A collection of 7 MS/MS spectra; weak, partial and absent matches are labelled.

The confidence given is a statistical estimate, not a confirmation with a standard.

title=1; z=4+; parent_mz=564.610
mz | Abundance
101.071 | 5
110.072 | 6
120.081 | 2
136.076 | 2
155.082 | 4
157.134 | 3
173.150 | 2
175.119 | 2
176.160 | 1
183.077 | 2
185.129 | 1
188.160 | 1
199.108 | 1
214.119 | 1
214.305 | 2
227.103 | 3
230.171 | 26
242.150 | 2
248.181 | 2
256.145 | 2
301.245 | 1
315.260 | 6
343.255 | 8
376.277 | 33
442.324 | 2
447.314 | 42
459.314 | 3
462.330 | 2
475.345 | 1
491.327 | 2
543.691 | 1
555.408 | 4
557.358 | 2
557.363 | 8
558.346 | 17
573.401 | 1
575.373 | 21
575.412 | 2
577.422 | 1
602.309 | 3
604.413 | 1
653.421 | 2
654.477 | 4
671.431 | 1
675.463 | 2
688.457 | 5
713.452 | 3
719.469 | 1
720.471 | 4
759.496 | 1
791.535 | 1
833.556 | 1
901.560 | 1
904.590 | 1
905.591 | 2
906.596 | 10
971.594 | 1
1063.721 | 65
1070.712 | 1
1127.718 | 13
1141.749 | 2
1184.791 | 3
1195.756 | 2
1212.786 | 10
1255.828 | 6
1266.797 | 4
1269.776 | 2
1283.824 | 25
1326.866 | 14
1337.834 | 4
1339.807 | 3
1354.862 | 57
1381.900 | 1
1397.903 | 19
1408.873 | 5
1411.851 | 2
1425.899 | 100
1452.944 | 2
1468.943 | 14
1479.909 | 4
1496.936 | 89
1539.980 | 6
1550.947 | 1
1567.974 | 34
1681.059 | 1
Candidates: {"(+229.16)-LRVDK(+229.16)AAAAAAALQAK(+229.16)": "98%"}
Cleavages seen: 13 of 15; From protein: Large ribosomal subunit protein uL4 (RPL4, P36578); Species: Homo sapiens; Precursor neutral mass: 2254.411 Da
Peak labels: [(101.071, "imm. Q"), (157.134, "AL-CO internal"), (185.129, "AL internal"), (214.119, "AAA internal"), (230.171, "whole tag"), (242.150, "LQ internal"), (315.260, "a1"), (343.255, "b1"), (376.277, "y1"), (447.314, "y2"), (557.363, "y3-H2O"), (558.346, "y3-NH3"), (575.373, "y3"), (671.431, "y4-NH3"), (688.457, "y4"), (713.452, "b4"), (759.496, "y5"), (1070.712, "b5"), (1141.749, "b6"), (1184.791, "a7"), (1195.756, "b7-NH3"), (1212.786, "b7"), (1255.828, "a8"), (1266.797, "b8-NH3"), (1283.824, "b8"), (1326.866, "a9"), (1337.834, "b9-NH3"), (1354.862, "b9"), (1397.903, "a10"), (1408.873, "b10-NH3"), (1425.899, "b10"), (1468.943, "a11"), (1479.909, "b11-NH3"), (1496.936, "b11"), (1539.980, "a12"), (1550.947, "b12-NH3"), (1567.974, "b12"), (1681.059, "b13")]

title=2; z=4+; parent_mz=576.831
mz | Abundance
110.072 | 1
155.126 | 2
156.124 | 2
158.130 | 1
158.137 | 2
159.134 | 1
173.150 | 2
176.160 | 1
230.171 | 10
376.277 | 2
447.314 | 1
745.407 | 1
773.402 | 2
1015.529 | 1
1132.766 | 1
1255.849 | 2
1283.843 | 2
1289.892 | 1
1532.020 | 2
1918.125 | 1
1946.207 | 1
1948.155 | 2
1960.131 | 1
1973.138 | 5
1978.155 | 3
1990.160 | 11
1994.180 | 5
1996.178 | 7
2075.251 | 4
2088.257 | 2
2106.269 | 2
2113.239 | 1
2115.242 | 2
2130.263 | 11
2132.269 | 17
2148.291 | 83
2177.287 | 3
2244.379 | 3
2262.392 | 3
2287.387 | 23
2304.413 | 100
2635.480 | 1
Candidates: {"(+229.16)-K(+229.16)K(+229.16)TTHFVEGGDAGNR": "60%"}
Precursor neutral mass: 2303.295 Da
Peak labels: [(110.072, "imm. H"), (230.171, "whole tag"), (1255.849, "a5"), (1283.843, "b5")]

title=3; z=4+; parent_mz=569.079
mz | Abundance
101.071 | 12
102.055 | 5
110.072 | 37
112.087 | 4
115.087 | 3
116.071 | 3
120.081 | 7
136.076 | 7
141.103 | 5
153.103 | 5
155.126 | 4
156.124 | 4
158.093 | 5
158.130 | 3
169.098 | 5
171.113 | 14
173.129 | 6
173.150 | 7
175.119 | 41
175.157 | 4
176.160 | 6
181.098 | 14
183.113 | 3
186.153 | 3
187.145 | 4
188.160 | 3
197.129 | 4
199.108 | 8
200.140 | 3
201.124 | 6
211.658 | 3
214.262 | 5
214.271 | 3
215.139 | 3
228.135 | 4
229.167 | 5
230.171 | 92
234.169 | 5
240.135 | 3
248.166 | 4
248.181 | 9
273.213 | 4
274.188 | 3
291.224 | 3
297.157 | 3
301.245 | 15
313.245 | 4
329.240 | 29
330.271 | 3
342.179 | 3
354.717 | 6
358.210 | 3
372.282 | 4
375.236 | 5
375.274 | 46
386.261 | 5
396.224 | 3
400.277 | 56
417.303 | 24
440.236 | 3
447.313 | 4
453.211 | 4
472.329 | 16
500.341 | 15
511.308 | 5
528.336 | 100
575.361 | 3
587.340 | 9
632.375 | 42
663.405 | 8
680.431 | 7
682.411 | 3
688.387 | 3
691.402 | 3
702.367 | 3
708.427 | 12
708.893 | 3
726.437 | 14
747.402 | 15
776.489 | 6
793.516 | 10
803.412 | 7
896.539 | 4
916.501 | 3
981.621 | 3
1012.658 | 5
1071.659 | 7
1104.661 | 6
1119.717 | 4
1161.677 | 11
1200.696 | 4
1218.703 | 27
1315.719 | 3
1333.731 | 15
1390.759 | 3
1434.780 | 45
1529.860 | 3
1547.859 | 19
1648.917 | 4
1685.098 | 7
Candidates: {"(+229.16)-VAQPTITDNK(+229.16)DGTVTVR": "99%"}
Cleavages seen: 14 of 16; From protein: Filamin-A (FLNA, P21333); Species: Homo sapiens; Precursor neutral mass: 2272.287 Da
Peak labels: [(101.071, "imm. Q"), (112.087, "imm. R-NH3"), (158.093, "y1-NH3"), (171.113, "PT-CO internal"), (173.129, "TV-CO internal"), (175.119, "y1"), (181.098, "PT-H2O internal"), (183.113, "TV-H2O internal"), (187.145, "TI-CO internal"), (197.129, "TI-H2O internal"), (199.108, "PT internal"), (201.124, "TV internal"), (215.139, "TI internal"), (230.171, "whole tag"), (274.188, "y2"), (297.157, "AQP internal"), (301.245, "a1"), (329.240, "b1"), (358.210, "y3-NH3"), (372.282, "a2"), (375.236, "y3"), (400.277, "b2"), (500.341, "a3"), (511.308, "b3-NH3"), (528.336, "b3"), (587.340, "DNK(+229.16) internal"), (632.375, "y6"), (688.387, "TDNK(+229.16) internal"), (702.367, "DNK(+229.16)D internal"), (708.427, "b5-H2O"), (708.893, "y11-H2O++"), (726.437, "b5"), (747.402, "y7"), (1104.661, "y8"), (1200.696, "y9-H2O"), (1218.703, "y9"), (1315.719, "y10-H2O"), (1333.731, "y10"), (1434.780, "y11"), (1529.860, "y12-H2O"), (1547.859, "y12"), (1648.917, "y13")]

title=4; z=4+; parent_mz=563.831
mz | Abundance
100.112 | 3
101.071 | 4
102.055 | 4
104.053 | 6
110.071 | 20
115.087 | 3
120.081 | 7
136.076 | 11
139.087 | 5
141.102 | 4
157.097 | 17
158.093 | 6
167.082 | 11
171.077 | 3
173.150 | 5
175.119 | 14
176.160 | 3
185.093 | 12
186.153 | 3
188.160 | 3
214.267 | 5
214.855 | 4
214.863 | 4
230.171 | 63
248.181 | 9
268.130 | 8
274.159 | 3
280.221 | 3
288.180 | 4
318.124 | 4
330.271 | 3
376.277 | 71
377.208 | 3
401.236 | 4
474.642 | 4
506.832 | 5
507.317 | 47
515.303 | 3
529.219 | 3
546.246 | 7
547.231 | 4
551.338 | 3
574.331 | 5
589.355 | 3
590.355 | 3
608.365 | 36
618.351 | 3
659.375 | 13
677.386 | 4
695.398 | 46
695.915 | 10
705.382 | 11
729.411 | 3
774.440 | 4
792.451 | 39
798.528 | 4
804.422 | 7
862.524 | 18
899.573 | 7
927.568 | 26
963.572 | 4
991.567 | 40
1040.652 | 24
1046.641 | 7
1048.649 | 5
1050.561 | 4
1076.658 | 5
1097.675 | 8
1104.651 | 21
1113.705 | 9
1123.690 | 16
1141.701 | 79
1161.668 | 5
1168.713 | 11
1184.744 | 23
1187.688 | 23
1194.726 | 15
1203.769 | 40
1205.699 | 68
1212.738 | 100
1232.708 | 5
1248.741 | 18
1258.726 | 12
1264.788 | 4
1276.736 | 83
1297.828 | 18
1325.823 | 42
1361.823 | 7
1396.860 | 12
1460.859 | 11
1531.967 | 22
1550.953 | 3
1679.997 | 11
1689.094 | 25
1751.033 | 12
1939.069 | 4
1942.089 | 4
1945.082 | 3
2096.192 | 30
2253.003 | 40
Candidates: {"(+229.16)-M(+15.99)QK(+229.16)EITALAPSTMK(+229.16)": "99%"}
Cleavages seen: 11 of 13; Precursor neutral mass: 2251.295 Da
Peak labels: [(101.071, "imm. Q"), (102.055, "imm. E"), (104.053, "imm. M"), (230.171, "whole tag"), (376.277, "y1"), (377.208, "b1"), (507.317, "y2"), (515.303, "y8-H2O++"), (590.355, "y3-H2O"), (608.365, "y3"), (677.386, "y4-H2O"), (695.398, "y4"), (774.440, "y5-H2O"), (792.451, "y5"), (798.528, "b3-CH4SO"), (862.524, "b3"), (927.568, "b4-CH4SO"), (963.572, "a4"), (991.567, "b4"), (1040.652, "b5-CH4SO"), (1076.658, "a5"), (1104.651, "b5"), (1141.701, "b6-CH4SO"), (1187.688, "b6-H2O"), (1205.699, "b6"), (1212.738, "b7-CH4SO"), (1248.741, "a7"), (1258.726, "b7-H2O"), (1276.736, "b7"), (1325.823, "b8-CH4SO"), (1396.860, "b9-CH4SO"), (1460.859, "b9")]

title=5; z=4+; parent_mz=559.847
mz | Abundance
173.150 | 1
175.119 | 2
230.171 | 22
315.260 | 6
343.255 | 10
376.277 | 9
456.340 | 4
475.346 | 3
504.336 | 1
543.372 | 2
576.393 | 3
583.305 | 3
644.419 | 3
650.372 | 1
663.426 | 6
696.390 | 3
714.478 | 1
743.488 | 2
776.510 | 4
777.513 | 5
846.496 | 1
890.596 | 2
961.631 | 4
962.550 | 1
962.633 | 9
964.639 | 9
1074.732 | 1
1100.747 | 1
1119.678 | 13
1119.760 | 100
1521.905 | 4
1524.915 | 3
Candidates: {"(+229.16)-HSELLQK(+229.16)VEPLQK(+229.16)": "90%"}
Cleavages seen: 5 of 12; From protein: Small ribosomal subunit protein bS1m (MRPS28, Q9Y2Q9); Species: Homo sapiens; Precursor neutral mass: 2235.359 Da
Peak labels: [(230.171, "whole tag"), (376.277, "y1"), (504.336, "y2"), (583.305, "b3"), (696.390, "b4"), (714.478, "y4")]

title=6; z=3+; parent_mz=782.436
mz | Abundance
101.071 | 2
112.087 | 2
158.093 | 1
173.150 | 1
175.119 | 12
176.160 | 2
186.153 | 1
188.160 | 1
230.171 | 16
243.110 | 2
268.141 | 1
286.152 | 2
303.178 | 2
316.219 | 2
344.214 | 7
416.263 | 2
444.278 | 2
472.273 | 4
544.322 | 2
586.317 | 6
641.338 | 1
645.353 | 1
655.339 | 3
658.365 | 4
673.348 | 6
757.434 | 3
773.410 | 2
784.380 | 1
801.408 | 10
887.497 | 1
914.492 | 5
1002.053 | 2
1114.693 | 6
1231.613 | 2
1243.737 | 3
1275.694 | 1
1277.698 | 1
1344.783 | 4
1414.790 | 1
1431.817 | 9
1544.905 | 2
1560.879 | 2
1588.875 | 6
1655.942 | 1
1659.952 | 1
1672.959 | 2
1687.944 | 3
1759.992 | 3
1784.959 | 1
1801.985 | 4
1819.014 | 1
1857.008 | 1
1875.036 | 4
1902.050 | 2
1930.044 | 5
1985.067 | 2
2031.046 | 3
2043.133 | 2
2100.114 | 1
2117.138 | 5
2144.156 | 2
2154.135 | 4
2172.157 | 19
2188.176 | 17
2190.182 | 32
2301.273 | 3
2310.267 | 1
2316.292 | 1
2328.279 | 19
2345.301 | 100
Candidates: {"(+229.16)-NQNSQISTEK(+229.16)VNQLQR": "99%"}
Cleavages seen: 15 of 15; From protein: Rho-associated protein kinase 2 (ROCK2, O75116); Species: Homo sapiens; Precursor neutral mass: 2344.286 Da
Peak labels: [(101.071, "imm. Q"), (112.087, "imm. R-NH3"), (158.093, "y1-NH3"), (175.119, "y1"), (230.171, "whole tag"), (286.152, "y2-NH3"), (303.178, "y2"), (316.219, "a1"), (344.214, "b1"), (416.263, "y3"), (444.278, "a2"), (472.273, "b2"), (544.322, "y4"), (586.317, "b3"), (641.338, "y5-NH3"), (645.353, "a4"), (655.339, "b4-H2O"), (658.365, "y5"), (673.348, "b4"), (757.434, "y6"), (773.410, "a5"), (784.380, "b5-NH3"), (801.408, "b5"), (914.492, "b6"), (1114.693, "y7"), (1231.613, "b9"), (1243.737, "y8"), (1344.783, "y9"), (1414.790, "y10-NH3"), (1431.817, "y10"), (1544.905, "y11"), (1560.879, "a10"), (1588.875, "b10"), (1655.942, "y12-NH3"), (1659.952, "a11"), (1672.959, "y12"), (1687.944, "b11"), (1759.992, "y13"), (1784.959, "b12-NH3"), (1801.985, "b12"), (1857.008, "y14-NH3"), (1902.050, "a13"), (1930.044, "b13"), (1985.067, "y15-NH3"), (2043.133, "b14"), (2345.301, "parent")]

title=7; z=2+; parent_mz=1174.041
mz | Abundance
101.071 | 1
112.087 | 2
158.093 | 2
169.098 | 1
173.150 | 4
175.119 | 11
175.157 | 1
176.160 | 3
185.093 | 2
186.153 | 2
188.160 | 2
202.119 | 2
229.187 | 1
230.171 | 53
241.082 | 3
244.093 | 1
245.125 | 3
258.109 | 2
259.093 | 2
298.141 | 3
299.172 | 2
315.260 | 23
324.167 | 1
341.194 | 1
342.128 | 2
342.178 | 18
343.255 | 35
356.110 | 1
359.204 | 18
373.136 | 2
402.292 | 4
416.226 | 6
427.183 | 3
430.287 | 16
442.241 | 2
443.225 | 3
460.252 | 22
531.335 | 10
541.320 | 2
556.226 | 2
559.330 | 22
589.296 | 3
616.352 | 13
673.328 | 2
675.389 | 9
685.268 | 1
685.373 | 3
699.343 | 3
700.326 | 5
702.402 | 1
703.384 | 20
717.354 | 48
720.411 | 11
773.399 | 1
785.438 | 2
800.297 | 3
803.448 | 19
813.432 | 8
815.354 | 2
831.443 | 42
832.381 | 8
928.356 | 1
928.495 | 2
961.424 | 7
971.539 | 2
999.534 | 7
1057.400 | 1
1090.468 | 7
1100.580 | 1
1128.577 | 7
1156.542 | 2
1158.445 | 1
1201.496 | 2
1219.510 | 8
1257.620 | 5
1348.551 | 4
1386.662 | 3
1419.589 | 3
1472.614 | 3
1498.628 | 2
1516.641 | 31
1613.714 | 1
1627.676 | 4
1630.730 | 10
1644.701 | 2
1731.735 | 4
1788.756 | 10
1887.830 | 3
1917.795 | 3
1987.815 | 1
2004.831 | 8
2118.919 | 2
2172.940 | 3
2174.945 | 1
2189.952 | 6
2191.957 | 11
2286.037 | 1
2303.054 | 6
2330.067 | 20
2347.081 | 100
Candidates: {"(+229.16)-LSEGSQPAEEEEDQETPSR": "99%"}
Cleavages seen: 17 of 18; From protein: Apoptotic chromatin condensation inducer in the nucleus (ACIN1, Q9UKV3); Species: Homo sapiens; Precursor neutral mass: 2346.067 Da
Peak labels: [(101.071, "imm. Q"), (112.087, "imm. R-NH3"), (158.093, "y1-NH3"), (169.098, "PA internal"), (175.119, "y1"), (185.093, "PS internal"), (230.171, "whole tag"), (241.082, "EE-H2O internal"), (244.093, "DQ internal"), (245.125, "y2-NH3"), (258.109, "QE internal"), (259.093, "EE internal"), (298.141, "PAE internal"), (315.260, "a1"), (341.194, "y3-H2O"), (342.178, "y3-NH3"), (343.255, "b1"), (359.204, "y3"), (373.136, "EDQ internal"), (402.292, "a2"), (427.183, "PAEE internal"), (430.287, "b2"), (442.241, "y4-H2O"), (443.225, "y4-NH3"), (460.252, "y4"), (531.335, "a3"), (541.320, "b3-H2O"), (556.226, "PAEEE internal"), (559.330, "b3"), (589.296, "y5"), (616.352, "b4"), (675.389, "a5"), (685.268, "PAEEEE internal"), (685.373, "b5-H2O"), (699.343, "y6-H2O"), (700.326, "y6-NH3"), (703.384, "b5"), (717.354, "y6"), (803.448, "a6"), (813.432, "b6-H2O"), (815.354, "y7-NH3"), (831.443, "b6"), (832.381, "y7"), (928.495, "b7"), (961.424, "y8"), (971.539, "a8"), (999.534, "b8"), (1090.468, "y9"), (1100.580, "a9"), (1128.577, "b9"), (1201.496, "y10-H2O"), (1219.510, "y10"), (1257.620, "b10"), (1348.551, "y11"), (1386.662, "b11"), (1419.589, "y12"), (1498.628, "y13-H2O"), (1516.641, "y13"), (1613.714, "b13-NH3"), (1627.676, "y14-NH3"), (1630.730, "b13"), (1644.701, "y14"), (1731.735, "y15"), (1788.756, "y16"), (1887.830, "b15"), (1917.795, "y17"), (1987.815, "y18-NH3"), (2004.831, "y18"), (2347.081, "parent")]

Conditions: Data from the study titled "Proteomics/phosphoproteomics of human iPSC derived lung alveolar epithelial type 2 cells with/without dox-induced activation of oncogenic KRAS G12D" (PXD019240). The sample comes from Homo sapiens. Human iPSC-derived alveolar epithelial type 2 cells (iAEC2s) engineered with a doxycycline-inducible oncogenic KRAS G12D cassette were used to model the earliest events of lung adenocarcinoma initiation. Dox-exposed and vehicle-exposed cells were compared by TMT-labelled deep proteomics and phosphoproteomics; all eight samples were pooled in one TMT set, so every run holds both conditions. Cleavage enzyme: trypsin. The spectra were recorded on Q Exactive HF-X. Fragments with a clear isotope pattern were recalculated as singly charged ions.